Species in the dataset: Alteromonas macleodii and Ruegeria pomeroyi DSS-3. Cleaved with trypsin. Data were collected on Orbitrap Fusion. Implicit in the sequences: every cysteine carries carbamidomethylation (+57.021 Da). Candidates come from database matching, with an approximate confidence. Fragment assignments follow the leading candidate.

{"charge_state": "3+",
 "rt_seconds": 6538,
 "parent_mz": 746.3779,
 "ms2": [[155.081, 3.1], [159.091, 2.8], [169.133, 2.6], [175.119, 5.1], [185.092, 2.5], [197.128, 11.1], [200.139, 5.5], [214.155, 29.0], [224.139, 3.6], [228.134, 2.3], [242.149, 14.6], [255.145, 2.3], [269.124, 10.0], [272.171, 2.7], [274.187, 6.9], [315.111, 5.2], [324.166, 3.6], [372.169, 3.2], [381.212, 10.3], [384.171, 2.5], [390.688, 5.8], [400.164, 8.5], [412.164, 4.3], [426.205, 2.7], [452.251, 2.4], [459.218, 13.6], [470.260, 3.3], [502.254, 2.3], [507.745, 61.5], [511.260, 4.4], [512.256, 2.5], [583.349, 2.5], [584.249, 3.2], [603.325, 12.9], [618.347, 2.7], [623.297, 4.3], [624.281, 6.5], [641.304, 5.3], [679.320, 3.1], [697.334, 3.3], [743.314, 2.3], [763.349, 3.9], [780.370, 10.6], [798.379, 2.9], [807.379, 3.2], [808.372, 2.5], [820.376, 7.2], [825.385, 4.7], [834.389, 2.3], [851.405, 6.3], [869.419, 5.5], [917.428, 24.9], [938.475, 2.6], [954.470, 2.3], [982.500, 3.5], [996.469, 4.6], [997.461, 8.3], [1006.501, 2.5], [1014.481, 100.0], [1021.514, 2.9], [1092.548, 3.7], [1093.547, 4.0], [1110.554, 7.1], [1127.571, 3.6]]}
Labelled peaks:
internal PG: 155.08
y1+: 175.12
internal PS: 185.09
a2+: 214.16
b2-H2O+: 224.14
b2+: 242.15
y2-NH3+: 255.15
internal PGN: 269.12
y2+: 272.17
internal PGC: 315.11
internal PGNM: 400.16
internal PPGC: 412.16
y8++: 459.22
internal PSLTA: 470.26
y9++: 507.75
internal PGNMPS: 584.25
y5+: 603.33
b6-H2O+: 623.30
b6-NH3+: 624.28
b6+: 641.30
y6+: 763.35
b8-H2O+: 807.38
b8-NH3+: 808.37
y7+: 820.38
b8+: 825.39
y8+: 917.43
b9+: 938.48
y9-H2O+: 996.47
y9-NH3+: 997.46
y9+: 1014.48
b10-H2O+: 1021.51
b11-H2O+: 1092.55
b11-H2O+ M+1: 1093.55
b11+: 1110.55
y10+: 1127.57
Rank 1: QIPGNMPSLTAIPPGCPFSPR
Assignment confidence: 99%
Not ruled out: none found
Elemental formula: C99H157N27O28S2
Calculated monoisotopic mass: 2236.1133 Da
Mass error: -0.6 ppm
Backbone bonds with an ion: 12 of 20
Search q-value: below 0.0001
Source protein: Oligopeptide/dipeptide ABC transporter, ATP-binding protein (SPO3777, Q5LLY8)
Protein's organism: Ruegeria pomeroyi